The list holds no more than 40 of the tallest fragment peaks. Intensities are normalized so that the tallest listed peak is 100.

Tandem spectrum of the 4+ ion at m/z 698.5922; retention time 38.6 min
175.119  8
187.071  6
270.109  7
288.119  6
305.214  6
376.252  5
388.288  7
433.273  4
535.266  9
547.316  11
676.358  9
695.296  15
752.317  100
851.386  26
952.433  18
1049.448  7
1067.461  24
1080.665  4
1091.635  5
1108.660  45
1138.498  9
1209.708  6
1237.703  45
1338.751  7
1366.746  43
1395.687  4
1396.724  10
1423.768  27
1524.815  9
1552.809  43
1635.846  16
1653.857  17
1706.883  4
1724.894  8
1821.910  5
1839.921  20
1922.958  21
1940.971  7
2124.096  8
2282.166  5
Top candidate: (tmtpro)-AGNEK(tmtpro)EEGETADTVGC(cam)C(cam)SLR - 99%
Molecular formula: C100[13C]14H189N29[15N]4O43S2
Monoisotopic mass: 2790.3410 Da
Share of listed intensity explained: 95%
Bond coverage: 17 of 19
Measured neutral mass: 2790.340 Da
Residues whose order the peaks leave open: C17-L19
Interpreted peaks: 175.119 -> y1; 535.266 -> y4; 695.296 -> y5; 752.317 -> y6; 851.386 -> y7; 952.433 -> y8; 1067.461 -> y9; 1138.498 -> y10; 376.252 -> b1; 433.273 -> b2; 547.316 -> b3; 676.358 -> b4; 1108.660 -> b5; 1237.703 -> b6; 1366.746 -> b7; 1423.768 -> b8; 1552.809 -> b9; 1653.857 -> b10; 1724.894 -> b11; 1839.921 -> b12; 1940.971 -> b13; 1049.448 -> y9-H2O; 1091.635 -> b5-NH3; 1635.846 -> b10-H2O; 1706.883 -> b11-H2O; 1821.910 -> b12-H2O; 1922.958 -> b13-H2O; 1080.665 -> a5; 1209.708 -> a6; 1338.751 -> a7; 1524.815 -> a9; 187.071 -> int EG; 270.109 -> int GET-H2O; 288.119 -> int GET; 305.214 -> whole tag

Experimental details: The sample comes from Rattus norvegicus. Conditions of this sample: material: hippocampus; time: young adult (8 weeks old at start); tmt mix: ethanol gavage and water gavage rats; fraction: 13. Proteins were cut into peptides with trypsin. Instrument = Q Exactive HF.